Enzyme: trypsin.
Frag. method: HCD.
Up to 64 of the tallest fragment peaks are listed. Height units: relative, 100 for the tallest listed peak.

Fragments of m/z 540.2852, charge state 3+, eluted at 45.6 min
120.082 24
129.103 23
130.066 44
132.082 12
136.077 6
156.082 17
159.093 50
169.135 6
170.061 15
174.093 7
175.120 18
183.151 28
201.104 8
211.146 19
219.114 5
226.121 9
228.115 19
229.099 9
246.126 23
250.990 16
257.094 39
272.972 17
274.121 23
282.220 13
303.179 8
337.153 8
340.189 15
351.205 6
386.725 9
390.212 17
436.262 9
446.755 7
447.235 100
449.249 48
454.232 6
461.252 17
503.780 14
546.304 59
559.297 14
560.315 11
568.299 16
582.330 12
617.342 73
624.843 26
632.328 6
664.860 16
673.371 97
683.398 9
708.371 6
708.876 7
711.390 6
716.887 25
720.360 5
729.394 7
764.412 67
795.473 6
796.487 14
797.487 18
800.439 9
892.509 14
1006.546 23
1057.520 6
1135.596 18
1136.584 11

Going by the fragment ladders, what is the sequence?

The precursor's neutral mass is 1617.834 Da, given m/z 540.2852 and charge 3+.

From the C-terminus, the y series, with water plus one proton (19.018) as its origin:
y1 175.120: +156.102 = R
y? 303.179: +128.059 = maybe Q, or A + G; order not shown
y? 390.212: +87.033 = S
y? 447.235: +57.023 = G
y? 546.304: +99.069 = V
y? 617.342: +71.038 = A
y? 764.412: +147.070 = F
y? 892.509: +128.097 = K
y? 1006.546: +114.037 = N
y? 1135.596: +129.050 = E
Spacing between the final y ion and MH+: 483.25 = an unassigned stretch

Together the steps give {483.25}ENKFAVGS{128.059}R, with each open stretch written as its mass.

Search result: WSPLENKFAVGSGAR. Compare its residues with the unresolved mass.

483.25 Da is WSPL, whose residues add up to 483.248.
128.059 Da is GA, whose residues add up to 128.059.
Total: 1617.826 Da calculated, 1617.834 Da from the precursor.

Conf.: 99%
Explained peaks:
y1 175.120
y3 303.179
y4 390.212
y5 447.235
y6 546.304
y7 617.342
y8 764.412
y9 892.509
y9++ 446.755
y10 1006.546
y10++ 503.780
y11 1135.596
y11++ 568.299
y12++ 624.843
y13++ 673.371
y13+++ 449.249
y14++ 716.887
b2 274.121
y11-H2O++ 559.297
y13-NH3++ 664.860
y14-NH3++ 708.371
a2 246.126
PL-CO internal 183.151
PL internal 211.146
FA internal 219.114
PLE internal 340.189
PLEN internal 454.232
NKFA internal 461.252
PLENK internal 582.330
PLENKF internal 729.394
imm. F 120.082
imm. W 159.093
y14-NH3++ 13C 708.876